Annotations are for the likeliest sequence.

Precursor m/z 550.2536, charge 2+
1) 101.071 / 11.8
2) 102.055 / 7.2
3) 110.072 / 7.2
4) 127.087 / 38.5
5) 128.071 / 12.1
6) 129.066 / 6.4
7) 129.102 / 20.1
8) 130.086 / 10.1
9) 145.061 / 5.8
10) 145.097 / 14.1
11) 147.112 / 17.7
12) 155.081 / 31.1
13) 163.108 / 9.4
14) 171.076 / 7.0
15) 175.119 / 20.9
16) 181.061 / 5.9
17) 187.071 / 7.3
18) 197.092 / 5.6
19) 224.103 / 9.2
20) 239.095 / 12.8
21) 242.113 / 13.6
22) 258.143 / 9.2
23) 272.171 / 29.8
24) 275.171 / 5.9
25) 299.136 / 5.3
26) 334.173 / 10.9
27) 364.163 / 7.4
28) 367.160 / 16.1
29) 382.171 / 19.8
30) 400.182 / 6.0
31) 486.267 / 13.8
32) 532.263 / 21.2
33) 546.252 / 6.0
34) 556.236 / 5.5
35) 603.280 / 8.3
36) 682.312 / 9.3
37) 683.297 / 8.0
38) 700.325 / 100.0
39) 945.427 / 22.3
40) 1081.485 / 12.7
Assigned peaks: 700.33 y7; 127.09 a2; 155.08 b2; 945.43 y10; 129.10 y1-H2O; 382.17 b5-H2O; 147.11 y1; 242.11 b3; 130.09 y1-NH3; 682.31 y7-H2O; 224.10 b3-H2O; 683.30 y7-NH3; 171.08 int GP[+15.9949]; 546.25 y5; 400.18 b5; 145.06 int SG; 299.14 b4
First choice: GPSGTPGP[+15.9949]DGNK (30%)
Observed mass: 1098.493 Da

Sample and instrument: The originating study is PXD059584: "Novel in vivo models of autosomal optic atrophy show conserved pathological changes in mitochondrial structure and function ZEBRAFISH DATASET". The sample analysed here came from Danio rerio. Proteins were subjected to digestion with trypsin. Measured on Q Exactive. Fragment m/z values are singly charged equivalents where a charge could be assigned, and as recorded otherwise.